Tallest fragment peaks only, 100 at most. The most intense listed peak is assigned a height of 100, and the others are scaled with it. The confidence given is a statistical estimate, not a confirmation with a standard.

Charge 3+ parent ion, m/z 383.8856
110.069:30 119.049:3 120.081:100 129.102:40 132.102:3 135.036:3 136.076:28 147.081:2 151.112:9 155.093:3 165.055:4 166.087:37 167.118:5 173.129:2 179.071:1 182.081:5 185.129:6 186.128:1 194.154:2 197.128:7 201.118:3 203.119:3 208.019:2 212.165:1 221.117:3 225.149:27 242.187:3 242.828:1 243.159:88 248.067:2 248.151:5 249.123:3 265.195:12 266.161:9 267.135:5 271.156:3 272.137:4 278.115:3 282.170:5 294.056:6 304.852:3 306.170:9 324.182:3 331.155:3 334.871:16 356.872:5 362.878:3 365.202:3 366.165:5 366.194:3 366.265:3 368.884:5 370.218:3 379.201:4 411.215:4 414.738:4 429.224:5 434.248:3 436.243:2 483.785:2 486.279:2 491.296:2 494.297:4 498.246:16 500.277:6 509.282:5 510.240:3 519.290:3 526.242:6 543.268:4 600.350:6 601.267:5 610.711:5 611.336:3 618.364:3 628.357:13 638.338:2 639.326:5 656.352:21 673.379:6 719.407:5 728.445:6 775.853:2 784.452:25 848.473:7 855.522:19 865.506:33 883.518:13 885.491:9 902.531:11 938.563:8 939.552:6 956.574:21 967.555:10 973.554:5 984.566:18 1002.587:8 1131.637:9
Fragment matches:
| m/z | ion |
|---|---|
| 110.069 | Imm-H |
| 120.081 | Imm-F |
| 136.076 | Imm-Y |
| 166.087 | y1 |
| 242.187 | internal-LK |
| 248.151 | b2-H2O |
| 249.123 | y2-H2O |
| 266.161 | b2 |
| 267.135 | y2 |
| 272.137 | b4 2+ |
| 278.115 | internal-YN |
| 411.215 | b3-H2O |
| 429.224 | b3 |
| 483.785 | b8-H2O 2+ |
| 494.297 | y4 |
| 519.290 | internal-KYNL |
| 526.242 | b4-NH3 |
| 543.268 | b4 |
| 628.357 | a5 |
| 638.338 | b5-H2O |
| 639.326 | b5-NH3 |
| 656.352 | b5 |
| 784.452 | b6 |
| 855.522 | a7 |
| 865.506 | b7-H2O |
| 883.518 | b7 |
| 956.574 | a8 |
| 984.566 | b8 |
Best hit: HKYNLKVTF
Conf.: 99%
PTMs: none | Monoisotopic mass: 1148.6342 Da | Error: +0.6 ppm | From protein: Glycoprotein endo-alpha-1,2-mannosidase (MANEA, Q5SRI9) | Species: Homo sapiens | Stretches of unproven order: H1-K2

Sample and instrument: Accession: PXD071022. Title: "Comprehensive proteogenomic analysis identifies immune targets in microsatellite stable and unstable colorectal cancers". The sample comes from Homo sapiens. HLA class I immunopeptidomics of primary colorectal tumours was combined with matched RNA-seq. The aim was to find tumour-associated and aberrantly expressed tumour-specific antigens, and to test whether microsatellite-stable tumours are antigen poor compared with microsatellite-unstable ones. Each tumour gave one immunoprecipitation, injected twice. The sample: material: primary tumor tissue (colon); clinical group: colorectal adenocarcinoma; extract: HLA class I peptides (W6/32 immunoprecipitation). Enzyme field: none; sample not digested. MS instrument: Orbitrap Ascend.